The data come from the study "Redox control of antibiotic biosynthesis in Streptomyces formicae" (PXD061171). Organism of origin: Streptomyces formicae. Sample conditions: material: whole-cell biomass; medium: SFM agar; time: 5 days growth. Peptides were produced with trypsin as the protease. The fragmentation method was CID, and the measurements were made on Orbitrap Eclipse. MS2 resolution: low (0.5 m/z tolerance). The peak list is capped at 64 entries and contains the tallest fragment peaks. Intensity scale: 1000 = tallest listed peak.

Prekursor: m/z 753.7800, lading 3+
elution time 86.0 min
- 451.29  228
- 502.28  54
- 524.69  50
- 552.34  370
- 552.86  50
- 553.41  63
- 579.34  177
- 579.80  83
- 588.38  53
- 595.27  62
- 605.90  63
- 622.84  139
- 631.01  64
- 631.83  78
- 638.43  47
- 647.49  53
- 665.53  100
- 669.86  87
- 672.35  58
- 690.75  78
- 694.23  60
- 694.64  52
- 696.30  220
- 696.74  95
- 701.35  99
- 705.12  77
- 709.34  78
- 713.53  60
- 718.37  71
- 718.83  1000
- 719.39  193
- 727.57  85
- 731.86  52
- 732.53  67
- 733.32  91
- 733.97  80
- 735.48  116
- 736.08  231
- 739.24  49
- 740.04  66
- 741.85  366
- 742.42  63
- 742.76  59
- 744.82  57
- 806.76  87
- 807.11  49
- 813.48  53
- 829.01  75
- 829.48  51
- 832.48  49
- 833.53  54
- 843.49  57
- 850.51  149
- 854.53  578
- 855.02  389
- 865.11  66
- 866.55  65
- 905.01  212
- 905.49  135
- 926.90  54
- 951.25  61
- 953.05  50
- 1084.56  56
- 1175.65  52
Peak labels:
451.29  y1 +K(tmtpro)
552.34  y2 +T
665.53  y3 +L
850.51  y5 +GQ
1084.56  y7 +SF
502.28  b8(2+)
552.86  b9(2+) +T
1175.65  b10 +A
588.38  b10(2+)
631.83  b11(2+) +S
733.97  b13(2+) +FG
854.53  b15(2+) +QL
647.49  y3-H2O
832.48  y5-H2O
579.34  b10-H2O(2+)
622.84  b11-H2O(2+)
696.30  b12-H2O(2+)
905.01  b16(2+) or y15-H2O(2+)
Candidate peptides: {"(tmtpro)-GATTVVLGTASFGQLTK(tmtpro)": "99%"}
Modifications: a TMTpro tag on the N-terminus and a TMTpro tag on K17 | Formula: C89[13C]14H173N21[15N]4O30 | Error: +2.2 ppm | Bond coverage: 9 of 16 | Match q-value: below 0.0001 | Precursor neutral mass: 2258.318 Da | Order taken from the database: G1-G8